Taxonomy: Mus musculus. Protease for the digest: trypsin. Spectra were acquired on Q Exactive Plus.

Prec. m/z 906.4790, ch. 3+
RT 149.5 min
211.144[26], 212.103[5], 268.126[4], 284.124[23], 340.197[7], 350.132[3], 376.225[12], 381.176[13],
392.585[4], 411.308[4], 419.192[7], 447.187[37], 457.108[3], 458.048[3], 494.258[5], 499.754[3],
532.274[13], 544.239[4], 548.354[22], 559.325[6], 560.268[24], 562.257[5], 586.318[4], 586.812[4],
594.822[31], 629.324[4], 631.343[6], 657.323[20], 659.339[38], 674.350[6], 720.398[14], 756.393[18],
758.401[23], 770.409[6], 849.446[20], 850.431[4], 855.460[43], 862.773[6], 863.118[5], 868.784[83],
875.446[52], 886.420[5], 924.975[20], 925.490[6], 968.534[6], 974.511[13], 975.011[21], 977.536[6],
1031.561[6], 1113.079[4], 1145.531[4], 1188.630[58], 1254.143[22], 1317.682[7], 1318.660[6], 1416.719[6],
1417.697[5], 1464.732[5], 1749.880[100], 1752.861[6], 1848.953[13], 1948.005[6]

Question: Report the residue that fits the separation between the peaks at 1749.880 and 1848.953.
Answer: The spacing of 99.073 matches valine (V), whose residue mass is 99.068.

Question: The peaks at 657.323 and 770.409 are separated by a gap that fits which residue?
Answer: Peak-to-peak difference 113.086; matches leucine or isoleucine (L/I), residue mass 113.084.

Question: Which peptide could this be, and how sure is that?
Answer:
  LPPGEYIVVPSTFEPNKEGDFLLR (confident, 99%)

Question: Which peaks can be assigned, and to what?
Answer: 211.144 [b2], 212.103 [internal-PN], 284.124 [internal-PGE], 340.197 [internal-PNK], 350.132 [internal-GEY], 376.225 [internal-YIV], 381.176 [internal-PPGE], 447.187 [internal-PGEY], 494.258 [b5], 544.239 [internal-PPGEY], 548.354 [y4], 560.268 [internal-PGEYI], 586.318 [y10-NH3(2+)], 594.822 [y10(2+)], 629.324 [a6], 657.323 [b6], 659.339 [y11(2+)], 720.398 [y6], 770.409 [b7], 849.446 [y7], 868.784 [y23(3+)], 875.446 [y15(2+)], 924.975 [y16(2+)], 968.534 [b9], 974.511 [y17(2+)], 975.011 [y17(2+)+i], 977.536 [y8], 1188.630 [y10], 1254.143 [y22(2+)], 1317.682 [y11], 1464.732 [y12], 1749.880 [y15], 1848.953 [y16], 1948.005 [y17]